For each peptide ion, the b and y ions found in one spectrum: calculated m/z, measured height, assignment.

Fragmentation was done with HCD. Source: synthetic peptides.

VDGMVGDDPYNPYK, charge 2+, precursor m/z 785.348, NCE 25
215.103: 5.0 <b2>
272.124: 30.0 <b3>
403.165: 41.0 <b4>
407.229: 26.0 <y3>
502.233: 12.0 <b5>
521.272: 4.0 <y4>
559.254: 3.0 <b6>
584.269: 7.0 <y10(2+)>
674.281: 5.0 <b7>
678.300: 3.0 <y12(2+)>
781.388: 25.0 <y6>
896.415: 16.0 <y7>
1011.442: 10.0 <y8>
1068.463: 100.0 <y9>
1163.467: 4.0 <b11>
1167.532: 57.0 <y10>
1298.572: 4.0 <y11>
1355.594: 9.0 <y12>

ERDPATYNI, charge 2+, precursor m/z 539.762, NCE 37
132.102: 29.0 <y1>
246.145: 33.3 <y2>
249.619: 4.3 <b4(2+)>
286.151: 14.0 <b2>
401.178: 82.8 <b3>
498.231: 7.5 <b4>
569.268: 68.8 <b5>
670.315: 100.0 <b6>
833.379: 46.2 <b7>
947.422: 39.8 <b8>

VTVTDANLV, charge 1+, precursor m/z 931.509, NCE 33
201.123: 100.0 <b2>
401.239: 23.0 <b4>
516.266: 20.0 <b5>
587.304: 36.0 <b6>
701.346: 26.0 <b7>
814.430: 23.0 <b8>
832.441: 57.0 <y8>

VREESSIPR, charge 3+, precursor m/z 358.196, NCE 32
136.589: 5.0 <y2(2+)>
175.119: 80.0 <y1>
256.177: 6.0 <b2>
272.172: 100.0 <y2>
385.219: 8.0 <b3>
385.256: 5.0 <y3>
472.288: 19.0 <y4>
487.257: 4.0 <y8(2+)>
514.262: 16.0 <b4>
559.320: 8.0 <y5>
601.294: 7.0 <b5>
688.326: 21.0 <b6>

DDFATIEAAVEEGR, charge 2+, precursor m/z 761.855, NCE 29
175.119: 2.0 <y1>
231.061: 10.0 <b2>
232.140: 9.0 <y2>
361.183: 11.0 <y3>
378.130: 46.0 <b3>
449.167: 21.0 <b4>
490.226: 23.0 <y4>
550.214: 21.0 <b5>
589.294: 24.0 <y5>
660.331: 34.0 <y6>
663.298: 4.0 <b6>
731.368: 49.0 <y7>
792.341: 4.0 <b7>
860.411: 100.0 <y8>
863.378: 4.0 <b8>
934.415: 3.0 <b9>
973.495: 51.0 <y9>
1074.543: 58.0 <y10>
1145.580: 20.0 <y11>
1292.648: 2.0 <y12>